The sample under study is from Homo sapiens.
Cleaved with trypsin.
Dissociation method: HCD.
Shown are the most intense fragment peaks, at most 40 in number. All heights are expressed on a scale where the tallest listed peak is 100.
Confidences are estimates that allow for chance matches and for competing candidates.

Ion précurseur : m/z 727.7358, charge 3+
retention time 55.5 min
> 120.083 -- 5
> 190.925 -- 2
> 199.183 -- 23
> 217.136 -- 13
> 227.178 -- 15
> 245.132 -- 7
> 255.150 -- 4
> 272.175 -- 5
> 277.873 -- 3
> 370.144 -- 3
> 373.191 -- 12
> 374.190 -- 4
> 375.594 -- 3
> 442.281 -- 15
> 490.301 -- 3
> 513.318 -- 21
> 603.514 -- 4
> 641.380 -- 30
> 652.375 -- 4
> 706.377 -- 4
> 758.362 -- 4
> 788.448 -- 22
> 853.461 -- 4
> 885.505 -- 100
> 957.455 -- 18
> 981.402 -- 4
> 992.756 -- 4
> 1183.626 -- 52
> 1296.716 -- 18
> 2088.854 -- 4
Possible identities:
1) IIAQLSHSFADIPFQAGLPR (good, 90%)
Modified residues: none; Chemical formula: C101H157N27O27; Precursor error: +5.2 ppm; Backbone bonds with an ion: 8 of 19; Organism: Homo sapiens; Residues whose order the peaks leave open: A3-D11, G17-L18, P19-R20
Assigned peaks:
- 120.083: immonium F
- 199.183: a2+
- 217.136: int. PF-CO
- 227.178: b2+
- 245.132: int. PF
- 255.150: y2-NH3+
- 272.175: y2+
- 373.191: int. PFQ
- 442.281: y4+
- 513.318: y5+
- 641.380: y6+
- 788.448: y7+
- 885.505: y8+
- 1183.626: b11+
- 1296.716: b12+